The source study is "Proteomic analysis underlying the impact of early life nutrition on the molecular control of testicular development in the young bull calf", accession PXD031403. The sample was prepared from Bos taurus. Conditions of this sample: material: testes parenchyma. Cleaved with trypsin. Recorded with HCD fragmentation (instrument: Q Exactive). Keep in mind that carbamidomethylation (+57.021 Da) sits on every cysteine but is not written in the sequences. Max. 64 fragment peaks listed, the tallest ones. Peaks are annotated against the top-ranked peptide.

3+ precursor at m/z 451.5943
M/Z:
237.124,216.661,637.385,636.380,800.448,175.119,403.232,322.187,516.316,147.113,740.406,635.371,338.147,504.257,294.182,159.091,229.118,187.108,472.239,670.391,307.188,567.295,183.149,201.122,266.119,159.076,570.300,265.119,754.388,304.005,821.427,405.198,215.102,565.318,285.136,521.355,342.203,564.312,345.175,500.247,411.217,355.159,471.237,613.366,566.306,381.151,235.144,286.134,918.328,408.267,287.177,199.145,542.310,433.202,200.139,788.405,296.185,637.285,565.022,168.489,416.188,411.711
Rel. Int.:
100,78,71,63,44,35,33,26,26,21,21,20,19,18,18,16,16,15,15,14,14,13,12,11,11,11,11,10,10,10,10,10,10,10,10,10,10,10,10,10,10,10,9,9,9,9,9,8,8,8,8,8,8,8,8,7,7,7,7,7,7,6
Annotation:
ion	m/z
y1 +R	175.12
y3 +ID	403.23
y4 +I	516.32
y5 +P	613.37
y5²⁺	307.19
y6 +G	670.39
b4	471.24
b5 +V	570.30
b6²⁺ +L	342.20
b7 +G	740.41
a5	542.31
Candidate sequences:
1) YLHGVLGPIIDR [0.99]
Modifications: none | Matched intensity: 18% | Backbone bonds with an ion: 7 of 11 | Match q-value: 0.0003 | Organism: Bos taurus